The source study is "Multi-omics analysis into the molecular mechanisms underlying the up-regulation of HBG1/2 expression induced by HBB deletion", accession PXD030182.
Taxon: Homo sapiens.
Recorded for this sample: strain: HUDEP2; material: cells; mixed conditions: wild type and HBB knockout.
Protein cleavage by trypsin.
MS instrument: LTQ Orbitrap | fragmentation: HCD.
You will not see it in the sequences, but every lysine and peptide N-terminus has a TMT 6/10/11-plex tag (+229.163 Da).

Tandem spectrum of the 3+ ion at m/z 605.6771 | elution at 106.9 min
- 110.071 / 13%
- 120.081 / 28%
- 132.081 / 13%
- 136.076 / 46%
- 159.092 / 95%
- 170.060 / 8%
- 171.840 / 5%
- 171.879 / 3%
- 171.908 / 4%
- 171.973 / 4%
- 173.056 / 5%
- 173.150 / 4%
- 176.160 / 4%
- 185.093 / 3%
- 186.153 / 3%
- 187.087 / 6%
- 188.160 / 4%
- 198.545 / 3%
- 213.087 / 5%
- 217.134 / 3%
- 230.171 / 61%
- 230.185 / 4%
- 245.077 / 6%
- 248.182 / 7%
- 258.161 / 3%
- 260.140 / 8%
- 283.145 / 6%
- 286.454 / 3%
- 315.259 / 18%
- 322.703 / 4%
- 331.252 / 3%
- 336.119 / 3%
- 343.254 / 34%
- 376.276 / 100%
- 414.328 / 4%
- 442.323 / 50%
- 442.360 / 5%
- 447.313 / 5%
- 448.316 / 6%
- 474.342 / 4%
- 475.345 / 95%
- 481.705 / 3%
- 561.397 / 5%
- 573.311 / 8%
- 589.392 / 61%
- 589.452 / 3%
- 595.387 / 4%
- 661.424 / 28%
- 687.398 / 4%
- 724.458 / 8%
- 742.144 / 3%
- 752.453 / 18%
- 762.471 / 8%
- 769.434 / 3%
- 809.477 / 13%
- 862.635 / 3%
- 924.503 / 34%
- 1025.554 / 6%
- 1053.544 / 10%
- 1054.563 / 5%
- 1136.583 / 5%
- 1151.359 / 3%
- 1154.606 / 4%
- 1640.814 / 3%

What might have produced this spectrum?
1. IVFYGDETWVK | firm

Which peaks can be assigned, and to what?
- 376.276: y1
- 475.345: y2
- 159.092: Imm-W
- 230.171: intact tag
- 589.392: b3
- 442.323: b2
- 136.076: Imm-Y
- 343.254: b1
- 924.503: b6
- 120.081: Imm-F
- 661.424: y3
- 315.259: a1
- 752.453: b4
- 809.477: b5
- 1053.544: b7
- 724.458: a4
- 762.471: y4
- 1025.554: a7
- 245.077: int DE
- 561.397: a3
- 173.056: int GD
- 1136.583: b8-H2O
- 322.703: y3-NH3^2
- 414.328: a2
- 336.119: int YGD